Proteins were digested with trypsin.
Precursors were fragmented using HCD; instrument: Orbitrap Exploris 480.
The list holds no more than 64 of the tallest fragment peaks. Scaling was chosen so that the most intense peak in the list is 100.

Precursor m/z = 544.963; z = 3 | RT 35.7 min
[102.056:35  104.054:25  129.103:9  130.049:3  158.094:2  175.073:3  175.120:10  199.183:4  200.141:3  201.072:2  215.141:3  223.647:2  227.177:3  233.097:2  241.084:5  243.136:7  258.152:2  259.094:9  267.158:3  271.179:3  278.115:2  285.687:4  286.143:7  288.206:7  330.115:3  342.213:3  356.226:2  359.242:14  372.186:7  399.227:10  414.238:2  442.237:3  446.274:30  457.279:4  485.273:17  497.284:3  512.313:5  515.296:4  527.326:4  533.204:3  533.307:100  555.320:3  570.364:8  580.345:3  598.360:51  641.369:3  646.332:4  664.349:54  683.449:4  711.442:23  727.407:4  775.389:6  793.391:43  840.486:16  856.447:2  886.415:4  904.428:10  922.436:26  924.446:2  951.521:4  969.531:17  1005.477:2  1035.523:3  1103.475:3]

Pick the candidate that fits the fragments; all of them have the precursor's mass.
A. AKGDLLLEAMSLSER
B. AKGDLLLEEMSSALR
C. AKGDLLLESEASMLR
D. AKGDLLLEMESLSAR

It's B: AKGDLLLEEMSSALR. b and y ions matched: 12 for A, 18 for B, 13 for C and 15 for D.

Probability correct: 98%
Marked peaks:
Imm-E 102.056
Imm-M 104.054
y(1)-NH3+ 158.094
internal SS 175.073
y(1)+ 175.120
internal LL-CO 199.183
b(2)+ 200.141
internal LE-CO 215.141
internal LL 227.177
internal EE-H2O 241.084
internal LE 243.136
y(5)-H2O++ 258.152
internal EE 259.094
y(5)++ 267.158
y(2)-NH3+ 271.179
internal GDL 286.143
y(2)+ 288.206
y(3)-NH3+ 342.213
b(7)++ 356.226
y(3)+ 359.242
b(4)+ 372.186
internal GDLL 399.227
internal KGDL 414.238
y(4)+ 446.274
a(5)+ 457.279
b(5)+ 485.273
y(5)-H2O+ 515.296
y(5)+ 533.307
a(6)+ 570.364
b(6)-H2O+ 580.345
b(6)+ 598.360
y(6)-H2O+ 646.332
y(6)+ 664.349
a(7)+ 683.449
b(7)+ 711.442
y(7)+ 793.391
b(8)+ 840.486
y(8)-H2O+ 904.428
y(8)+ 922.436
b(9)-H2O+ 951.521
b(9)+ 969.531
y(9)+ 1035.523